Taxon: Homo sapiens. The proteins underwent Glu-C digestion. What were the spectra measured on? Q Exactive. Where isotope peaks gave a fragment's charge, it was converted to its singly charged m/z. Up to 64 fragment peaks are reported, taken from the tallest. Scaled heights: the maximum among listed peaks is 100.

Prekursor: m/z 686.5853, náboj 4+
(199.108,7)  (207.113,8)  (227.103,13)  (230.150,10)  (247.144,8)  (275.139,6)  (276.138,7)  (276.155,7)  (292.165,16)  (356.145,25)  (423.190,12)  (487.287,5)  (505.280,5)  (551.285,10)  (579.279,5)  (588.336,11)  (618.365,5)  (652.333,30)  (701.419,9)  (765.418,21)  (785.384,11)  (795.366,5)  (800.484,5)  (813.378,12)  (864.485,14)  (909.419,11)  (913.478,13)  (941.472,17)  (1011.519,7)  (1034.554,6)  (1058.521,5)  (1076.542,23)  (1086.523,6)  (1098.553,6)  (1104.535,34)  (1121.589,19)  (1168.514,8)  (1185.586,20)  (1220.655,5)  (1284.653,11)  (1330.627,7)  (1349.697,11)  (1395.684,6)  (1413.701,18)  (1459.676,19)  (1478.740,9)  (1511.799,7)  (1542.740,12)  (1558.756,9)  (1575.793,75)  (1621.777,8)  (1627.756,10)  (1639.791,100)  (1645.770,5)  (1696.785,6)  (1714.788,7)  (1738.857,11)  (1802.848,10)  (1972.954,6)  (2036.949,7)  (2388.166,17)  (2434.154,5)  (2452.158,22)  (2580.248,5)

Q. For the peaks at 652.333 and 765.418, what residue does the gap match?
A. Spacing 113.085 -> leucine or isoleucine (L/I), residue mass 113.084.

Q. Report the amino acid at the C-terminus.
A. E = glutamate.

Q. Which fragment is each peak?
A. 276.16 -> y2 | 423.19 -> y3 | 551.29 -> y4 | 652.33 -> y5 | 765.42 -> y6 | 864.49 -> y7 | 1011.52 -> y8 | 1098.55 -> y9 | 1185.59 -> y10 | 1284.65 -> y11 | 1413.70 -> y12 | 1542.74 -> y13 | 1639.79 -> y14 | 1802.85 -> y15 | 2036.95 -> y17 | 2452.16 -> y21 | 2580.25 -> y22 | 292.17 -> b2 | 579.28 -> b5 | 941.47 -> b8 | 1104.54 -> b9 | 1330.63 -> b11 | 1459.68 -> b12 | 1645.77 -> b14 | 487.29 -> y4-CH4SO | 588.34 -> y5-CH4SO | 701.42 -> y6-CH4SO | 800.48 -> y7-CH4SO | 1034.55 -> y9-CH4SO | 1121.59 -> y10-CH4SO | 1220.66 -> y11-CH4SO | 1349.70 -> y12-CH4SO | 1395.68 -> y12-H2O | 1478.74 -> y13-CH4SO | 1575.79 -> y14-CH4SO | 1621.78 -> y14-H2O | 1738.86 -> y15-CH4SO | 1972.95 -> y17-CH4SO | 2388.17 -> y21-CH4SO | 2434.15 -> y21-H2O | 275.14 -> b2-NH3 | 1086.52 -> b9-H2O | 1627.76 -> b14-H2O | 1714.79 -> b15-H2O | 913.48 -> a8 | 1076.54 -> a9 | 199.11 -> internal-PE-CO | 227.10 -> internal-PE | 230.15 -> internal-TK | 276.14 -> internal-KM(ox) | 356.15 -> internal-PEE | 505.28 -> internal-TKM(ox)K

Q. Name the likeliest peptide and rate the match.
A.
  YKGETKSFYPEEVSSM(ox)VLTKM(ox)KE, probability 99%

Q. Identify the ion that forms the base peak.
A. It is y14 at m/z 1639.791: the last 14 residues (PEEVSSMVLTKMKE), charge 1+.

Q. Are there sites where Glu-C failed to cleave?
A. The chain stayed uncut after E4, E11 and E12, which makes 3.